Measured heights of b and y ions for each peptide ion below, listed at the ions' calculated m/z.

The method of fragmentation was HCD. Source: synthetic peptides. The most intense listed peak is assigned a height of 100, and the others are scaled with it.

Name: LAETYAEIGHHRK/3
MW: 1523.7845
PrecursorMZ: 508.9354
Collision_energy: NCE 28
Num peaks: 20
147.11 2 y1
185.13 28 b2
303.21 2 y2
314.17 4 b3
317.68 1 y5²⁺
374.22 3 y6²⁺
415.22 2 b4
438.74 3 y7²⁺
440.27 3 y3
474.26 12 y8²⁺
543.27 2 b10²⁺
555.79 18 y9²⁺
577.33 1 y4
606.32 34 y10²⁺
634.35 5 y5
670.84 100 y11²⁺
706.36 70 y12²⁺
747.44 2 y6
876.48 2 y7
947.52 2 y8

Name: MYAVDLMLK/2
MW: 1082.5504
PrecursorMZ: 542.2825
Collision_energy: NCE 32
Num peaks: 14
147.11 8 y1
260.20 16 y2
295.11 33 b2
359.71 1 y6²⁺
366.15 17 b3
391.24 16 y3
465.22 1 b4
476.76 1 y8²⁺
504.32 18 y4
619.35 21 y5
693.33 4 b6
718.42 29 y6
789.45 100 y7
952.52 35 y8

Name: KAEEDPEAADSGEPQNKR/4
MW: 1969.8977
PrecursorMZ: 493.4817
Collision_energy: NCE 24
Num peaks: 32
175.12 2 y1
200.14 1 b2
287.13 1 b5²⁺
321.69 14 y5²⁺
329.18 2 b3
335.66 10 b6²⁺
344.17 2 y9³⁺
367.85 3 y10³⁺
391.53 3 y11³⁺
400.18 12 b7²⁺
414.72 13 y7²⁺
417.26 1 y3
435.70 10 b8²⁺
458.24 48 y8²⁺
466.89 18 y13³⁺
471.21 1 b9²⁺
515.75 90 y9²⁺
545.32 1 y4
551.27 82 y10²⁺
573.25 64 b5
586.79 100 y11²⁺
642.37 21 y5
651.31 10 y12²⁺
670.30 14 b6
699.83 4 y13²⁺
771.41 1 y6
799.35 51 b7
828.43 2 y7
870.38 17 b8
915.46 1 y8
941.42 2 b9
1030.49 1 y9